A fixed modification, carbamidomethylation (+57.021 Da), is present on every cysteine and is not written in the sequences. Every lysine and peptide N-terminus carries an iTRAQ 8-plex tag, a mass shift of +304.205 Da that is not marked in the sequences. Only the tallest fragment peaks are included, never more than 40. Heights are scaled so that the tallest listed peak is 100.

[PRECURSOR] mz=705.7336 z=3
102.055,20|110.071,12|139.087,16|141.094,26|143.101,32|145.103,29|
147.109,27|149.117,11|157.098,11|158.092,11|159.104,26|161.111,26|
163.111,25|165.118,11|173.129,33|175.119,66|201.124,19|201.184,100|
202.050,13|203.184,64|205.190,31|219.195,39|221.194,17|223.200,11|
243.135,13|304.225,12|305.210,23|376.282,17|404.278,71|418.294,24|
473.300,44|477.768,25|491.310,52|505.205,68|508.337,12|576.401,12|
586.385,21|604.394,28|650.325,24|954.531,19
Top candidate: VSILESLDKW[Dioxidation]ER, probability 40% / something unlisted, probability 60%
Ion assignments: 175.12 is y(1) +R | 954.53 is y(4) +KW[Dioxidation]E | 477.77 is y(4)++ | 404.28 is b(1) +V | 491.31 is b(2) +S | 604.39 is b(3) +I | 158.09 is y(1)-NH3 | 505.21 is y(3)-NH3 | 473.30 is b(2)-H2O | 586.39 is b(3)-H2O | 376.28 is a(1) | 576.40 is a(3) | 102.06 is imm. E | 305.21 is cleaved tag

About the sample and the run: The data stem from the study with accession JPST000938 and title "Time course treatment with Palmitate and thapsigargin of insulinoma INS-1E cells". The biological material was derived from Rattus rattus. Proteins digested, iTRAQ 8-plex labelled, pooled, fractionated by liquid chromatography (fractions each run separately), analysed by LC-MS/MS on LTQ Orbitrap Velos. Experimental condition: material: INS-1E insulinoma cells; strain: INS-1E. Peptides were produced with trypsin as the protease. For these measurements the instrument was LTQ Orbitrap Velos and fragmentation was done by HCD.